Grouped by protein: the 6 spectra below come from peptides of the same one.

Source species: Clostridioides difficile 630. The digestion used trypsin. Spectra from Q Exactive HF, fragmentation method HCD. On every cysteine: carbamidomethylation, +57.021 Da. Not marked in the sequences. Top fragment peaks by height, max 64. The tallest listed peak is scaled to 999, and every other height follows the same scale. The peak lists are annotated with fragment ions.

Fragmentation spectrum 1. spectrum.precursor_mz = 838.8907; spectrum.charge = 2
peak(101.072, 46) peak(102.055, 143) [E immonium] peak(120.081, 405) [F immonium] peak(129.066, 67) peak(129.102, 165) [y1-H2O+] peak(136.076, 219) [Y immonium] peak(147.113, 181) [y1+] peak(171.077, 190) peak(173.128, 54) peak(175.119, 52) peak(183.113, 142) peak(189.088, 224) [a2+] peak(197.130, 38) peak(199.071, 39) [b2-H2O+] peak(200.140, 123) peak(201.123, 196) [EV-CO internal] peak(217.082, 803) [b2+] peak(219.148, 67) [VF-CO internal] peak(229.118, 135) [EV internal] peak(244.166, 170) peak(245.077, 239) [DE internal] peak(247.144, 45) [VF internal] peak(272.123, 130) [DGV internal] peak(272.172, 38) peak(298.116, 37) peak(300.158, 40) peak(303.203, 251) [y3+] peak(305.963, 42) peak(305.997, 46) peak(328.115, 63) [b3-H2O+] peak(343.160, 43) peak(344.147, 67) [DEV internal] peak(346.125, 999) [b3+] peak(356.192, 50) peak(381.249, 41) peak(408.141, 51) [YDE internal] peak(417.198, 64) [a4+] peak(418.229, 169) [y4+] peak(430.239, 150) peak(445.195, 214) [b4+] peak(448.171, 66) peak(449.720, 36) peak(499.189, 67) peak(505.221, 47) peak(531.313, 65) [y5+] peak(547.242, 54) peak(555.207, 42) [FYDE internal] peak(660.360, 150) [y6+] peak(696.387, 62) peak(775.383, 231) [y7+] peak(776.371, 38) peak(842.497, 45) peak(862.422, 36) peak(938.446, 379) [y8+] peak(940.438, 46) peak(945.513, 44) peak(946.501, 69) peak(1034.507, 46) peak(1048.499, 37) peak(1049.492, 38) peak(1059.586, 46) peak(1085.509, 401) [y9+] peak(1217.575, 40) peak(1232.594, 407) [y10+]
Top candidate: TDEVFFYDEIDGVK
ID confidence: 99%

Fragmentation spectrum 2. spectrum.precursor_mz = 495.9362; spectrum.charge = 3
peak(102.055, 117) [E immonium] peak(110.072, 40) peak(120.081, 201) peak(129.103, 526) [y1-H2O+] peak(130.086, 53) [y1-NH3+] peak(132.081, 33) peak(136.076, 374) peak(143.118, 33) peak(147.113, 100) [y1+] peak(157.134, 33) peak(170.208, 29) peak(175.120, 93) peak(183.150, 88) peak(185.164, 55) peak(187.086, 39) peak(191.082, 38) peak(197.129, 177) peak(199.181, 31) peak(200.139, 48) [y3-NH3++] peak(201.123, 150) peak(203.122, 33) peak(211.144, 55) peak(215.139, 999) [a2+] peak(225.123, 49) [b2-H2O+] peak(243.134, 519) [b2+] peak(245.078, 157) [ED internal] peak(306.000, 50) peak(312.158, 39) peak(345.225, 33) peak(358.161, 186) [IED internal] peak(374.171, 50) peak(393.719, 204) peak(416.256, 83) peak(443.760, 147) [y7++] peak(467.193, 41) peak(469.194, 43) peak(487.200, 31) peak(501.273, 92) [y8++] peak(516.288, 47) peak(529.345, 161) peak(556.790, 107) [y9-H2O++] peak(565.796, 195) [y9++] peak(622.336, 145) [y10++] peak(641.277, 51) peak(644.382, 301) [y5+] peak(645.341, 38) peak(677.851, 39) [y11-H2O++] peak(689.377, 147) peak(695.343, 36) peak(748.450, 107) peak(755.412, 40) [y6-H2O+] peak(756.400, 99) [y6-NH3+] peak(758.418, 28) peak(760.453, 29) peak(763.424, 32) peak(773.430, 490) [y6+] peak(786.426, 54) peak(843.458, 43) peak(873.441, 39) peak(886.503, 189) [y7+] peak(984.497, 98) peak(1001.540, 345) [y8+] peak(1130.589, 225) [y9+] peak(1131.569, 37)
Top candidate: IEIEDIENNLRK
ID confidence: 99%

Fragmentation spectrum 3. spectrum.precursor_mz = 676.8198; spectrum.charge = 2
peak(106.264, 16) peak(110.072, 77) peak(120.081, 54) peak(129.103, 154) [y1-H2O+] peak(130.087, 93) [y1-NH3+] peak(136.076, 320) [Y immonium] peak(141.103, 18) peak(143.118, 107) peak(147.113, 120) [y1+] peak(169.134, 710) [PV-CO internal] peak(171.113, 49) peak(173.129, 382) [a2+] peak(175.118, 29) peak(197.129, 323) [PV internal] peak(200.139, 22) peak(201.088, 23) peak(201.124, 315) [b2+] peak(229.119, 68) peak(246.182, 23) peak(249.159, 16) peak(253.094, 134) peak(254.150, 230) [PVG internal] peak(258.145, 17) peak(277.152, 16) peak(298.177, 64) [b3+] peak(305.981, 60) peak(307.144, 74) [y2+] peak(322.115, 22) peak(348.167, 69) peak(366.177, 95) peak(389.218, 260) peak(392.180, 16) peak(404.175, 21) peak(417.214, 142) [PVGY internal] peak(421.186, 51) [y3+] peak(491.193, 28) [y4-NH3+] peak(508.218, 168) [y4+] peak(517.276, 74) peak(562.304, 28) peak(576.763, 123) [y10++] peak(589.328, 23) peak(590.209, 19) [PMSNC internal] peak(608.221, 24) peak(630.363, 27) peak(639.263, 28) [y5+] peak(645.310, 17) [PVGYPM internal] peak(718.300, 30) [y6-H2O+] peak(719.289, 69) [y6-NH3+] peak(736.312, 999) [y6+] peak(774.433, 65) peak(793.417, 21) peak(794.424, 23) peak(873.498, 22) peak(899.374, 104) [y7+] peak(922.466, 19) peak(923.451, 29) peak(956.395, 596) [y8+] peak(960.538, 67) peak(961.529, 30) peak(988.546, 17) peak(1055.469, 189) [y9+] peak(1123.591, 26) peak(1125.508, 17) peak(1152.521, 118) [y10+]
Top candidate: SLPVGYPMSNCK
ID confidence: 99%

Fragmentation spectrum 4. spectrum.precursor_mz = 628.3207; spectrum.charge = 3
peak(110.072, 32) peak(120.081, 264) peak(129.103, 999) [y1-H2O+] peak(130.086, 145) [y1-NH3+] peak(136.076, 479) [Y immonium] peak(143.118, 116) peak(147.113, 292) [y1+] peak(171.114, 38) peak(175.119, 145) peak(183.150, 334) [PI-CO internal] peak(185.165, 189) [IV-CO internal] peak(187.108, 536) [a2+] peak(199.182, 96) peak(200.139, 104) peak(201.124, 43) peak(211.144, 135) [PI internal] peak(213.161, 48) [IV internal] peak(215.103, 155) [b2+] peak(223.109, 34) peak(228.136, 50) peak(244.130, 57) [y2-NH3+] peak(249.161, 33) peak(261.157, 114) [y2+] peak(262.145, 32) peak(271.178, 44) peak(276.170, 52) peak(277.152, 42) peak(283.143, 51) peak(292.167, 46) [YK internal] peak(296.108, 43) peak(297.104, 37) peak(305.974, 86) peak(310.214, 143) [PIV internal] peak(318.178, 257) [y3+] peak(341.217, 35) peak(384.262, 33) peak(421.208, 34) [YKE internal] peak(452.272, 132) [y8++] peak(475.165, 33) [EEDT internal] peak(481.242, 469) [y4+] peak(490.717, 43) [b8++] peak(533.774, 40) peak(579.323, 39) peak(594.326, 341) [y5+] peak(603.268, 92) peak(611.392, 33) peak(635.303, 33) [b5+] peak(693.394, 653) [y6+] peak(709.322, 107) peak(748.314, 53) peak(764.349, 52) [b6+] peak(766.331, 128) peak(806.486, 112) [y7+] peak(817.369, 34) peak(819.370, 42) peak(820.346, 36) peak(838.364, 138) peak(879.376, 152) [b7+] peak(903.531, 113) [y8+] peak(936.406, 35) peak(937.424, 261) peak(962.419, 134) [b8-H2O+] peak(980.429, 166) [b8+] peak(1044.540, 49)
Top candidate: DVYKEEDTPIVIYGNK
ID confidence: 99%

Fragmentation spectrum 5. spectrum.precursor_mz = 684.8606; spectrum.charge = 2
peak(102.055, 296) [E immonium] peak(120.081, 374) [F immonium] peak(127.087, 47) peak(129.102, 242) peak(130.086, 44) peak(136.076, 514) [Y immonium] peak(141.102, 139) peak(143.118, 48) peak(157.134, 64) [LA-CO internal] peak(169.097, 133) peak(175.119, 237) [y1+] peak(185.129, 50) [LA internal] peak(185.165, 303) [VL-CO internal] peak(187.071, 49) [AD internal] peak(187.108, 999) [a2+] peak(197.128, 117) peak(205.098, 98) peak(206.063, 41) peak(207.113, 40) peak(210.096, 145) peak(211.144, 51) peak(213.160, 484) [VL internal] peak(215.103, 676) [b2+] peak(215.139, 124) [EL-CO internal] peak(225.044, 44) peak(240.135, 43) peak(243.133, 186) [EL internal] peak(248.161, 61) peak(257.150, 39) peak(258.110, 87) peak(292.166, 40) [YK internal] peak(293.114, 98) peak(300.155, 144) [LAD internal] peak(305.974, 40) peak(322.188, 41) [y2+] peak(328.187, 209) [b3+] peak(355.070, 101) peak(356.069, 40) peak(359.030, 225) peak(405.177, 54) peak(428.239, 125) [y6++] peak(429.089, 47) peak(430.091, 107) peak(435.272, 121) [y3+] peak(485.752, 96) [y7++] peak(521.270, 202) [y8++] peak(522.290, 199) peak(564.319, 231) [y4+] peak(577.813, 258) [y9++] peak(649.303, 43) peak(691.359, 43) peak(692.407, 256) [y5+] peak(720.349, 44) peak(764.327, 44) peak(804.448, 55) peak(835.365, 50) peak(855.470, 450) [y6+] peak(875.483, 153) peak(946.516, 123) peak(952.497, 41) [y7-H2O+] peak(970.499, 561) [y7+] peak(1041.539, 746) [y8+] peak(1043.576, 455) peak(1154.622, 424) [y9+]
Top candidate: DVLADYKELFR
ID confidence: 99%

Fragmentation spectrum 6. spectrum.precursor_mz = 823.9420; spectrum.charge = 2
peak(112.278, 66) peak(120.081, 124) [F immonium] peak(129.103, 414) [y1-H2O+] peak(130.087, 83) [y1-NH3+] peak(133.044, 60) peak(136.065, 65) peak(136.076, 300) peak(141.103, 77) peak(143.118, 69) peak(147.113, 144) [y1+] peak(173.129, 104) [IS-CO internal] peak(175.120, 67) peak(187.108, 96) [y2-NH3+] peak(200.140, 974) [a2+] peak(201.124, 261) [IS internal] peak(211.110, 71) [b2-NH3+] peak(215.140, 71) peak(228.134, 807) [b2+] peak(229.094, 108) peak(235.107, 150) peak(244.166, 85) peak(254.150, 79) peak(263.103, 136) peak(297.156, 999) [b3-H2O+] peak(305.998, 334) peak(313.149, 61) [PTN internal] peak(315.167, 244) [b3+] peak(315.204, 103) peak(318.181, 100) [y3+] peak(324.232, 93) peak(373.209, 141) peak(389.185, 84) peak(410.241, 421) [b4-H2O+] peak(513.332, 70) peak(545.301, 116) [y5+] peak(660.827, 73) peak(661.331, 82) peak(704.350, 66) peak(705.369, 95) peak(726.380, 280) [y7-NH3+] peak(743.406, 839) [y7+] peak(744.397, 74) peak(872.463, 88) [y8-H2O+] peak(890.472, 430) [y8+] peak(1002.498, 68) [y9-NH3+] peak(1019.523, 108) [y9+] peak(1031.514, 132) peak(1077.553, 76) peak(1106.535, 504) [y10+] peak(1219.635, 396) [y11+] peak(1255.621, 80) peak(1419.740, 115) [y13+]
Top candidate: NISIISEFPTNINGK
ID confidence: 99%

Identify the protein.
D-alanine--D-alanyl carrier protein ligase (dltA, Q183T6).

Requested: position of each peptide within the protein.
DVYKEEDTPIVIYGNK (43-58), DVLADYKELFR (217-227), SLPVGYPMSNCK (316-327), TDEVFFYDEIDGVK (364-377), IEIEDIENNLRK (411-422), NISIISEFPTNINGK (480-494).

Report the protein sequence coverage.
80 out of 504 residues (16%).